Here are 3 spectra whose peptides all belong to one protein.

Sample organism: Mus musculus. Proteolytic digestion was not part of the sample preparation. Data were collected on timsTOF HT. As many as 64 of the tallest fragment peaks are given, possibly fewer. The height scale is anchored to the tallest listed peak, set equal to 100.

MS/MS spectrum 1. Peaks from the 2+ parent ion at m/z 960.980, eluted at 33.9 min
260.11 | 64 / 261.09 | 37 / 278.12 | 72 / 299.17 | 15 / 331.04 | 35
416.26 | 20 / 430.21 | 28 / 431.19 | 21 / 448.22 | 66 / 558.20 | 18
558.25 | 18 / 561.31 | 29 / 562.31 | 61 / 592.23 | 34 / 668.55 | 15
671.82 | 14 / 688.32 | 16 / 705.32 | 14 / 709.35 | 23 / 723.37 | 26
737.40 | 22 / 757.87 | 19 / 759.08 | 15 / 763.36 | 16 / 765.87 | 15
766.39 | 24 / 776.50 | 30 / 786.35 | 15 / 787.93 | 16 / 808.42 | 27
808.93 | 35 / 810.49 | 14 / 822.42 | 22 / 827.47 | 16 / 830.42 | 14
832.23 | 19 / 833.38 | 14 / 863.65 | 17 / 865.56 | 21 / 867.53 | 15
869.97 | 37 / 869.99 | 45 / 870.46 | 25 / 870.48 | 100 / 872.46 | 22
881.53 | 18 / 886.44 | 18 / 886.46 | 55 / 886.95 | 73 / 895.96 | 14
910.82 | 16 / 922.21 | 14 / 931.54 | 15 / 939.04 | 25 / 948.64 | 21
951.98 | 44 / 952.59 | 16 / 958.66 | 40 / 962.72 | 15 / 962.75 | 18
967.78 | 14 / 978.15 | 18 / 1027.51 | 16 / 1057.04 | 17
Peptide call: FSDNQLQEGKNVIGLQM
Confidence: 99%
Peaks accounted for: y2 (278.12), y4 (448.22), y5 (561.31), b5 (592.23), b6 (705.32), b7 (833.38), b14++ (765.87), b15++ (822.42), b16++ (886.44), y2-H2O (260.11), y2-NH3 (261.09), y4-H2O (430.21), y4-NH3 (431.19), b12-H2O++ (671.82), parent-H2O++ (951.98), internal GLQ (299.17)

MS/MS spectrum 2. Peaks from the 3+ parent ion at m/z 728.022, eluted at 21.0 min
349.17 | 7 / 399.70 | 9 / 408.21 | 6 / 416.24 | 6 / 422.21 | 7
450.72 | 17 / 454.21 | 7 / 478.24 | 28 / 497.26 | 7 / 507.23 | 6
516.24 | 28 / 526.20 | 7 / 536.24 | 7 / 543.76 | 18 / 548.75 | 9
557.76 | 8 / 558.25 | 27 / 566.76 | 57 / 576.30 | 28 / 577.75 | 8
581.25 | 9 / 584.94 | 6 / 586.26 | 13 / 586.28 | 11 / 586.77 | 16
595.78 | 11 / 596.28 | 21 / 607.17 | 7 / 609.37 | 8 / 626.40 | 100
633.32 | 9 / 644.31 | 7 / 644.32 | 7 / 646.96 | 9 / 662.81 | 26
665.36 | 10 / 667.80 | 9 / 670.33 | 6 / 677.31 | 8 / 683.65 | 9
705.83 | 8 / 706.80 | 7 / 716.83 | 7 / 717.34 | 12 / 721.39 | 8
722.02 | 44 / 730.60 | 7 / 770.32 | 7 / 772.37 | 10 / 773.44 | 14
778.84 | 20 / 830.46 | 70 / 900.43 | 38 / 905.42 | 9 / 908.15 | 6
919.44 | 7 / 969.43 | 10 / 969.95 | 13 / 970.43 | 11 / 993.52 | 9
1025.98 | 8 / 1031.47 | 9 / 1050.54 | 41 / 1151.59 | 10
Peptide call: GTNRGASQAGMTGYGM[Oxidation]PRQIL
Confidence: 99%
Peaks accounted for: y5 (626.40), y6 (773.44), y7 (830.46), y8 (993.52), y8++ (497.26), y9 (1050.54), y10 (1151.59), y10++ (576.30), y12++ (670.33), b7 (644.31), b8 (772.37), b9++ (422.21), b10 (900.43), b10++ (450.72), b11 (1031.47), b11++ (516.24), b12++ (566.76), b16++ (778.84), b18++ (905.42), b19++ (969.43), b20++ (1025.98), y5-NH3 (609.37), b11-H2O++ (507.23), b12-H2O++ (557.76), b12-NH3++ (558.25), b13-H2O++ (586.26), b14-H2O++ (667.80), b16-NH3++ (770.32), parent-H2O+++ (722.02)

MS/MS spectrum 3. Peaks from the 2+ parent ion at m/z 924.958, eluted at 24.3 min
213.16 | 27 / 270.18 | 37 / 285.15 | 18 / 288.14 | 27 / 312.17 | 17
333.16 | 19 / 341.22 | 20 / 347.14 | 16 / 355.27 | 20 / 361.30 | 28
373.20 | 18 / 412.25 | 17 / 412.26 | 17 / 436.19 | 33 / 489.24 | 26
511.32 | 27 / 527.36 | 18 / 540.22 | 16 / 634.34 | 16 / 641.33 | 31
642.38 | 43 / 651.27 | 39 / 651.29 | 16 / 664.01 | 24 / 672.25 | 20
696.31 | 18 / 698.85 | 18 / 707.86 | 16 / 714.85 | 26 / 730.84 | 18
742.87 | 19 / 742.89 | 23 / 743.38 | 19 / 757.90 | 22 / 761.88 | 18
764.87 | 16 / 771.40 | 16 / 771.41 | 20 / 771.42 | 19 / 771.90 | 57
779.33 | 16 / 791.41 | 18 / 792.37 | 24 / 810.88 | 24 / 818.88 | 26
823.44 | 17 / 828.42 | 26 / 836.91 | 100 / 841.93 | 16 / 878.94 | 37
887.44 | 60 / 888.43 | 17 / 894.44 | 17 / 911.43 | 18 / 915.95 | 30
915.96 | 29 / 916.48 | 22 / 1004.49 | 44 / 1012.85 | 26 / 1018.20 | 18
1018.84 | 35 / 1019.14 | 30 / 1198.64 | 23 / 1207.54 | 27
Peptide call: VIGLQMGTNRGASQAGMTG
Confidence: 99%
Peaks accounted for: y5 (436.19), y7 (651.27), y9 (779.33), y13 (1207.54), y17++ (818.88), b2 (213.16), b3 (270.18), b5 (511.32), b6 (642.38), b12 (1198.64), b15++ (742.89), b16++ (771.40), b17++ (836.91), b18++ (887.44), y4-H2O (347.14), b13-H2O++ (634.34), b14-NH3++ (698.85), b18-NH3++ (878.94), parent-H2O++ (915.95), internal IGLQ (412.25)

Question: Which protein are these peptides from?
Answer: Transgelin-2 (Tagln2, Q9WVA4).

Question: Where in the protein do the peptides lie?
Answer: FSDNQLQEGKNVIGLQM (162-178), VIGLQMGTNRGASQAGMTG (173-191), GTNRGASQAGMTGYGMPRQIL (179-199).

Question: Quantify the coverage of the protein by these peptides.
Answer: In residues: 38 of 199, or 19%.